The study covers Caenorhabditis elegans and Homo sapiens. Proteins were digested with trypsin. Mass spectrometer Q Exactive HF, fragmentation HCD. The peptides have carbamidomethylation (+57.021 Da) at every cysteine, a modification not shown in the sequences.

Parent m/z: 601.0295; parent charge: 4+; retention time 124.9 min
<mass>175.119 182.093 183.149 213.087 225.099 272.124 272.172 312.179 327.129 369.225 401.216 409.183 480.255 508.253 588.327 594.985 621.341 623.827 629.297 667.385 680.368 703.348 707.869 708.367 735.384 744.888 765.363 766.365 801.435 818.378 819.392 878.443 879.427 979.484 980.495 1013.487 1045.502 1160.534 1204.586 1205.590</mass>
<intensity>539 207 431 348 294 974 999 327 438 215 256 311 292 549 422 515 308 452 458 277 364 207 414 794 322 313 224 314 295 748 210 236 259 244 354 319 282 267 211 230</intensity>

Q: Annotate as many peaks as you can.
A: 175.12: y1, 272.12: b3, 312.18: y2, 327.13: PDN internal, 409.18: b4, 480.26: a5, 508.25: b5, 588.33: y4, 621.34: b6, 629.30: y10(2+), 703.35: y5, 735.38: b7, 818.38: y6, 1013.49: b9, 1045.50: y8, 1160.53: y9

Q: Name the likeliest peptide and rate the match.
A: GVDHVINYDMPDNIDDYIHR [99%]

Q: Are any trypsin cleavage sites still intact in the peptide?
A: Zero missed sites.